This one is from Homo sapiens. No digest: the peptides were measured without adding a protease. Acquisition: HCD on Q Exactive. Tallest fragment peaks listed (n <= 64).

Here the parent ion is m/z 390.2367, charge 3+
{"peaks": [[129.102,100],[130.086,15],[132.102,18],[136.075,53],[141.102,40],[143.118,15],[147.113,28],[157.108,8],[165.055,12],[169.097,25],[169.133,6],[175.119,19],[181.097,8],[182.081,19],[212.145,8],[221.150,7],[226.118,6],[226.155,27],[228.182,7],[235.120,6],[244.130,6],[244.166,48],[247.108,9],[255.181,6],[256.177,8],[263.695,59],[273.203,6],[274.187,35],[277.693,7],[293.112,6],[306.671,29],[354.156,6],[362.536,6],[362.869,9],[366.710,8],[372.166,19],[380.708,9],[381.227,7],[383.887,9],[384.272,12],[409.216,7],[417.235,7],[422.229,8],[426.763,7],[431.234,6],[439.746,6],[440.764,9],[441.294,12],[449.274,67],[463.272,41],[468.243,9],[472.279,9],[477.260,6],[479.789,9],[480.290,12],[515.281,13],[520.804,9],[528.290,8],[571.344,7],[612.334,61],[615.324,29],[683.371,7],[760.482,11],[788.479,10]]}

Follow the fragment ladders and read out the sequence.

Neutral precursor mass: 1167.688 Da, from m/z 390.2367 at charge 3+.

In the y series, reading runs from the C-terminus and begins at water plus a proton (19.018):
y1 147.113: +128.095 = K
y2 244.166: +97.053 = P
y3 381.227: +137.061 = H
y4 528.290: +147.063 = F
y5 615.324: +87.034 = S
Remaining mass between the last y ion and MH+: 553.37 = an unread stretch

b ions in order from the N-terminus, measured from a proton (1.007):
b2 256.177: +255.170 = possibly R + V (order not shown)
b3 384.272: +128.095 = K
b4 441.294: +57.022 = G
b ion 788.479: +347.185 = an unread stretch
Last b ion to whole peptide (MH+, less water): 362.21 = an unread stretch

From b 441.294, y 615.324 and the neutral mass: 113.08 = L/I

Sequence with mass gaps: <255.170>KGLSFHPK. Leu and Ile weigh the same, so both are written L.

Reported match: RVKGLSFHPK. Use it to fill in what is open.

255.170 = RV (calculated 255.170)
Calculated mass 1167.688 Da; observed 1167.688 Da.

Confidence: very high
Fragment matches:
147.113 → y1
244.166 → y2
381.227 → y3
528.290 → y4
615.324 → y5
256.177 → b2
384.272 → b3
441.294 → b4
221.150 → b4²⁺
277.693 → b5²⁺
788.479 → b7
463.272 → b8²⁺
129.102 → y1-H2O
130.086 → y1-NH3
226.155 → y2-H2O
212.145 → b4-H2O²⁺
228.182 → a2
760.482 → a7
354.156 → int. SFH-H2O
372.166 → int. SFH